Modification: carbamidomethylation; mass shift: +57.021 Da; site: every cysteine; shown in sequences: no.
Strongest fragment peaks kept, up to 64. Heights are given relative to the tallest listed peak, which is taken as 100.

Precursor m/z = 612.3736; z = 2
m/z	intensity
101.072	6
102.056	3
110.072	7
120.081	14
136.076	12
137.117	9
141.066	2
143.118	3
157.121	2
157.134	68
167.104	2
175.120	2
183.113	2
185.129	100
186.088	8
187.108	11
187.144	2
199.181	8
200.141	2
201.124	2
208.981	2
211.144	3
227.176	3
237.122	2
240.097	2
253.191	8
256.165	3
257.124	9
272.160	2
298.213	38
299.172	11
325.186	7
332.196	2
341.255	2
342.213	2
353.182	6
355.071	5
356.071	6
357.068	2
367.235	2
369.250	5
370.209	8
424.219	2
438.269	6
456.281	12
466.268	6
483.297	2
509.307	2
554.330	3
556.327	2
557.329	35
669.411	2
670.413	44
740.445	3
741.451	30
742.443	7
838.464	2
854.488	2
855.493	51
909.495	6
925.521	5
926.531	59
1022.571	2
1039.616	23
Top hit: ALLWARLPAGR - strong
Mods: none
Theoretical neutral mass: 1222.7299 Da
Backbone bonds with an ion: 5 of 10
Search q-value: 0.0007
Source protein: ATP-dependent RNA helicase SUPV3L1, mitochondrial (SUPV3L1, Q8IYB8)
Position in protein: 6-16
Stretches of unproven order: A1-L2, R6-G10
Fragment assignments:
101.072	6	unassigned
102.056	3	unassigned
110.072	7	unassigned
120.081	14	unassigned
136.076	12	unassigned
137.117	9	unassigned
141.066	2	unassigned
143.118	3	unassigned
157.121	2	unassigned
157.134	68	a2
167.104	2	unassigned
175.120	2	y1
183.113	2	unassigned
185.129	100	b2
186.088	8	unassigned
187.108	11	unassigned
187.144	2	unassigned
199.181	8	LL-CO internal
200.141	2	unassigned
201.124	2	unassigned
208.981	2	unassigned
211.144	3	LP internal
227.176	3	LL internal
237.122	2	unassigned
240.097	2	unassigned
253.191	8	unassigned
256.165	3	unassigned
257.124	9	unassigned
272.160	2	unassigned
298.213	38	b3
299.172	11	unassigned
325.186	7	unassigned
332.196	2	unassigned
341.255	2	unassigned
342.213	2	unassigned
353.182	6	unassigned
355.071	5	unassigned
356.071	6	unassigned
357.068	2	unassigned
367.235	2	unassigned
369.250	5	unassigned
370.209	8	unassigned
424.219	2	unassigned
438.269	6	unassigned
456.281	12	unassigned
466.268	6	unassigned
483.297	2	unassigned
509.307	2	unassigned
554.330	3	unassigned
556.327	2	unassigned
557.329	35	unassigned
669.411	2	y6
670.413	44	unassigned
740.445	3	y7
741.451	30	unassigned
742.443	7	unassigned
838.464	2	unassigned
854.488	2	unassigned
855.493	51	unassigned
909.495	6	unassigned
925.521	5	unassigned
926.531	59	y8
1022.571	2	unassigned
1039.616	23	y9

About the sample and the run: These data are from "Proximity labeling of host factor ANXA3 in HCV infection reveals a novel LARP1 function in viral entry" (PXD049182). SILAC-labeled Huh7.5 cells, biotin labeling, streptavidin pull-down of mixed light/heavy lysates, SDS-PAGE and in-gel trypsin digestion; nanoAcquity C18 60 min gradient, Q Exactive DDA top15 HCD. Enzyme used for proteolysis: trypsin. Acquired on Q Exactive with HCD.